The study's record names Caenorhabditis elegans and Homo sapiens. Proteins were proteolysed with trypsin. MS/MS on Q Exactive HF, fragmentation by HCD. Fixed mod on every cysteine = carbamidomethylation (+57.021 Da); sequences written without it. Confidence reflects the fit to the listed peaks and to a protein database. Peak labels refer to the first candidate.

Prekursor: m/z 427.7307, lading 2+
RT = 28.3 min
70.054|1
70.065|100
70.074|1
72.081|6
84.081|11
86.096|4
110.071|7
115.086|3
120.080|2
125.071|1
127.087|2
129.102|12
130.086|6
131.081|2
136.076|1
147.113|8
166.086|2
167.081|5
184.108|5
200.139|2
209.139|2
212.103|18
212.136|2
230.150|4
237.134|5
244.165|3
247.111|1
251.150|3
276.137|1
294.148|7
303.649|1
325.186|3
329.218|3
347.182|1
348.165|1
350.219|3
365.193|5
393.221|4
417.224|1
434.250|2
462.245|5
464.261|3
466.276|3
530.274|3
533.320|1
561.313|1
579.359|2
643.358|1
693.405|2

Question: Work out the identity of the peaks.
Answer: 147.113 y1 | 294.148 y2 | 530.274 y4 | 643.358 y5 | 212.103 b2 | 325.186 b3 | 462.245 b4 | 561.313 b5 | 129.102 y1-H2O | 130.086 y1-NH3 | 230.150 y2-CH4SO | 276.137 y2-H2O | 329.218 y3-CH4SO | 466.276 y4-CH4SO | 579.359 y5-CH4SO | 693.405 y6-CH4SO | 184.108 a2 | 434.250 a4 | 533.320 a5 | 209.139 HV-CO internal | 237.134 HV internal | 247.111 VM[+15.9949] internal | 251.150 LH internal | 350.219 LHV internal | 365.193 NLH internal | 464.261 NLHV internal | 70.065 imm(P) | 72.081 imm(V) | 84.081 imm(K-NH3) | 86.096 imm(L/I) | 110.071 imm(H)

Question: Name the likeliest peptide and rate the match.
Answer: PNLHVM[+15.9949]K
ID confidence: almost certain, 98%
Not ruled out: none in contention

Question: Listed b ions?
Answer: b2, b3, b4 and b5.

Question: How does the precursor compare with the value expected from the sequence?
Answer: That is an error of -1.4 ppm, since the calculated m/z is 427.7313.